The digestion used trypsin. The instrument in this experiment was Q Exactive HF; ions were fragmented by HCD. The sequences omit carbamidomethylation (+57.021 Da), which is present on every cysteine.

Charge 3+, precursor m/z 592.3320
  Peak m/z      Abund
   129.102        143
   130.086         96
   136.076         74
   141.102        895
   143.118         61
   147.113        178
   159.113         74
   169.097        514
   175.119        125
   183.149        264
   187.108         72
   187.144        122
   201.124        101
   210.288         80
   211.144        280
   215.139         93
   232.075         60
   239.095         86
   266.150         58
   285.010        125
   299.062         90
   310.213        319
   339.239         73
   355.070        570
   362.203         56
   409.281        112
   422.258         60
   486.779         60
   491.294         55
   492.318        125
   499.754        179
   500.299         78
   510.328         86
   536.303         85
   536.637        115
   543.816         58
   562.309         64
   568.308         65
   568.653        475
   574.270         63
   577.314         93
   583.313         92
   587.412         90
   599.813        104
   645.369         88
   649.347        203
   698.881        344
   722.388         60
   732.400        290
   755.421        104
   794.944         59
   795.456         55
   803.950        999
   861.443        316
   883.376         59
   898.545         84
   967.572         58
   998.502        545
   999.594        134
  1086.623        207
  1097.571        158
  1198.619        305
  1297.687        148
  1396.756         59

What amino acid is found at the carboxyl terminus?
It is arginine (R).

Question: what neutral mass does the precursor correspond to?
Taking the proton mass 1.00728 off the m/z and then multiplying by 3 gives 1773.974 Da.

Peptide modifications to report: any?
None to report.

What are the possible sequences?
APPIVVTVHESGQLTAR (firm, 99%)

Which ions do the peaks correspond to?
| m/z | ion |
|---|---|
| 175.12 | y_1+ |
| 645.37 | y_6+ |
| 732.40 | y_7+ |
| 861.44 | y_8+ |
| 998.50 | y_9+ |
| 499.75 | y_9++ |
| 1097.57 | y_10+ |
| 1198.62 | y_11+ |
| 599.81 | y_11++ |
| 1297.69 | y_12+ |
| 649.35 | y_12++ |
| 1396.76 | y_13+ |
| 698.88 | y_13++ |
| 755.42 | y_14++ |
| 803.95 | y_15++ |
| 536.30 | y_15+++ |
| 568.65 | y_16+++ |
| 169.10 | b_2+ |
| 266.15 | b_3+ |
| 794.94 | y_15-H2O++ |
| 141.10 | a_2+ |
| 183.15 | int(PI-CO) |
| 187.14 | int(LT-CO) |
| 201.12 | int(VT) |
| 211.14 | int(PI) |
| 215.14 | int(LT) |
| 310.21 | int(PIV) |
| 409.28 | int(PIVV) |
| 510.33 | int(PIVVT) |
| 536.64 | y_15+++ 13C |